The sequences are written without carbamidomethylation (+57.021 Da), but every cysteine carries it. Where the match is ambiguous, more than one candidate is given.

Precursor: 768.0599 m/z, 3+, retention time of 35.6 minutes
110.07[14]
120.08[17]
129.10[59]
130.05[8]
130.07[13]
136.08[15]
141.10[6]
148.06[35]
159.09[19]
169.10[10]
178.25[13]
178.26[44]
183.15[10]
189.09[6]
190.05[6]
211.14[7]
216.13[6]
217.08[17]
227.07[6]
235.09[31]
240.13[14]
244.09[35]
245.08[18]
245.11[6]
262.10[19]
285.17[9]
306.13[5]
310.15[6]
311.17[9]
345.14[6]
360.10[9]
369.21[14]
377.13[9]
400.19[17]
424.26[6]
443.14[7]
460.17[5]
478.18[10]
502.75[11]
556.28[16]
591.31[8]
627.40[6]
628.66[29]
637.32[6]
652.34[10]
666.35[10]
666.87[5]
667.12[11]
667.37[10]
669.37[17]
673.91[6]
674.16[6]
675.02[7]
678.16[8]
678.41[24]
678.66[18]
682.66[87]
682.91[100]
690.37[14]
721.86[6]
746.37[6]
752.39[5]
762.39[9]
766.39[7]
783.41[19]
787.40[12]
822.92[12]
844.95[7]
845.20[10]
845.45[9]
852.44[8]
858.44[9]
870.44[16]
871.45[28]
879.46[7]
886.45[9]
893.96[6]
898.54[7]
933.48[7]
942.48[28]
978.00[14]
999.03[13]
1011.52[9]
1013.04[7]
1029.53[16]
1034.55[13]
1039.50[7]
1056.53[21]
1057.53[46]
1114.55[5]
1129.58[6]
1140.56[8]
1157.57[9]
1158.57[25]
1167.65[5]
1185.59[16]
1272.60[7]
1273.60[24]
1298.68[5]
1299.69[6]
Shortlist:
1. KSDGPFRDSDNKILPAAALASE - strong
PTMs: none; Chemical formula: C99H160N28O35; Calculated monoisotopic mass: 2301.1601 Da; Precursor error: -1.0 ppm; Explained intensity: 17%; Protein match: E3 ubiquitin-protein ligase RBBP6 (RBBP6, Q7Z6E9); Protein positions: 424-445; Protein's organism: Homo sapiens; Precursor neutral mass: 2301.158 Da
Assignments: 120.08 [Imm-F] | 130.05 [y1-18] | 148.06 [y1] | 216.13 [b2] | 217.08 [y2-18] | 235.09 [y2] | 306.13 [y3] | 721.86 [b13-18^2] | 762.39 [parent-17^3] | 787.40 [b14^2] | 871.45 [b16^2] | 933.48 [b18-18^2] | 942.48 [b18^2] | 978.00 [y19-17^2] | 999.03 [b19^2] | 1034.55 [b20^2]

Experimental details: The sample is from Homo sapiens. Sample conditions: material: cell lysate affinity pull-down; extract: anti-HA pull-down. Cleavage enzyme: Glu-C. The mass spectrometer used was Orbitrap Fusion Lumos, with HCD as the fragmentation method.